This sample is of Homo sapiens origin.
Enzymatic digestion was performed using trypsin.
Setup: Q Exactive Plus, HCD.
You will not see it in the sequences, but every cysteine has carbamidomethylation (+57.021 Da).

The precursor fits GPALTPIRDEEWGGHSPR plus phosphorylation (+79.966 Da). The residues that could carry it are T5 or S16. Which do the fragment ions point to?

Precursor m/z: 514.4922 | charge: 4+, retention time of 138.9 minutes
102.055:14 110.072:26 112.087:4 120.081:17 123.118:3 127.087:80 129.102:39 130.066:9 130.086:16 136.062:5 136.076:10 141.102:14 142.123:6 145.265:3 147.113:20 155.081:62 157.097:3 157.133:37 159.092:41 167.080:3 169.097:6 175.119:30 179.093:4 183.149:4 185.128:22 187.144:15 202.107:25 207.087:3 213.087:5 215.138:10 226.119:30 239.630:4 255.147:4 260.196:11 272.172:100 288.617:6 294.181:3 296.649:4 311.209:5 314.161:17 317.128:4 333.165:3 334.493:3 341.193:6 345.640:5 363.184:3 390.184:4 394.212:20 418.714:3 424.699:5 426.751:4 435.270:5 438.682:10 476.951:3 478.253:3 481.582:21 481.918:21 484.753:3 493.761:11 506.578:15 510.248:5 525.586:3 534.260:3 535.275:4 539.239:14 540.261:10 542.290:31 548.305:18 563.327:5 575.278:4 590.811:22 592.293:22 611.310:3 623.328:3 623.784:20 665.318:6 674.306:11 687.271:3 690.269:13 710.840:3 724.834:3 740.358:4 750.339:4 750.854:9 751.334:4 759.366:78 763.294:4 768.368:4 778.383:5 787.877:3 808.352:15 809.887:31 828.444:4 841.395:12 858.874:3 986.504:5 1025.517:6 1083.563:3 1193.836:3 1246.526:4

y13^3 at 539.239, y6 at 690.269 and y13^2 at 808.352 can be matched with the modification on S16, but not with it on T5. It is on S16, making the peptide GPALTPIRDEEWGGHS(ph)PR.

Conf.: 0.99
Fragment ions:
* 272.17 = y2
* 127.09 = a2
* 759.37 = y13-98^2
* 155.08 = b2
* 159.09 = imm. W
* 157.13 = internal-AL-28
* 809.89 = y14-98^2
* 226.12 = b3
* 175.12 = y1
* 110.07 = imm. H
* 185.13 = internal-AL
* 592.29 = y6-98
* 187.14 = internal-LT-28
* 808.35 = y13^2
* 539.24 = y13^3
* 141.10 = internal-PA-28
* 102.06 = imm. E
* 690.27 = y6
* 215.14 = internal-LT
* 438.68 = y7^2
* 341.19 = y3-98
* 288.62 = y4^2
* 169.10 = internal-PA
* 778.38 = y7-98
* 345.64 = y6^2
* 535.28 = y5-98
* 112.09 = imm. R-17
* 239.63 = y4-98^2
* 317.13 = y5^2
* 740.36 = b14^2
* 255.15 = y2-17
* 296.65 = y6-98^2
* 858.87 = y14^2
* 611.31 = internal-PIRDE
* 478.25 = y4-98
* 710.84 = y12-98^2